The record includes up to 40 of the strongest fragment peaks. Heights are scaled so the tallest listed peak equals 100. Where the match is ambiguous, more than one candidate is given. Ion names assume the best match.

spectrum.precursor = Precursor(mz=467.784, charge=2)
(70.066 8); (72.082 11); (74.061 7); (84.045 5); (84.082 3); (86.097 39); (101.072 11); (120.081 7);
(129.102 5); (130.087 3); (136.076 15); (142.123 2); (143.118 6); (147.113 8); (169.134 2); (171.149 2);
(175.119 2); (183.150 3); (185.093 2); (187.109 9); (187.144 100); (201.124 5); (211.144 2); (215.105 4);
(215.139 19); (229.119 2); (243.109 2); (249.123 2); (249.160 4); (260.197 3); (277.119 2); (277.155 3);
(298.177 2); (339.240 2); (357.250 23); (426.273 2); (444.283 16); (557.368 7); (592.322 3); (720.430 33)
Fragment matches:
y1 147.113
y2 260.197
y3 357.250
y4 444.283
y5 557.368
y6 720.430
b2 215.139
y1-H2O 129.102
y1-NH3 130.087
y3-H2O 339.240
y4-H2O 426.273
a1 74.061
a2 187.144
PL-CO internal 183.150
SP internal 185.093
LS internal 201.124
PL internal 211.144
LY-CO internal 249.160
LY internal 277.155
LSP internal 298.177
imm. P 70.066
imm. K-NH3 84.082
imm. L/I 86.097
imm. Y 136.076
Top candidate: TLYLSPLK 99%
Mods: none
Explained intensity: 81%
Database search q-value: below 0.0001
Source protein: Bax inhibitor-1/YccA family protein (Pden_1390, A1B1U7)
Species: Paracoccus denitrificans

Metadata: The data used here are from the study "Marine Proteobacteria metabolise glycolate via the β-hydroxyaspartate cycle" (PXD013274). The sample was prepared from Paracoccus denitrificans PD1222. Digestion: trypsin. Which instrument? Q Exactive.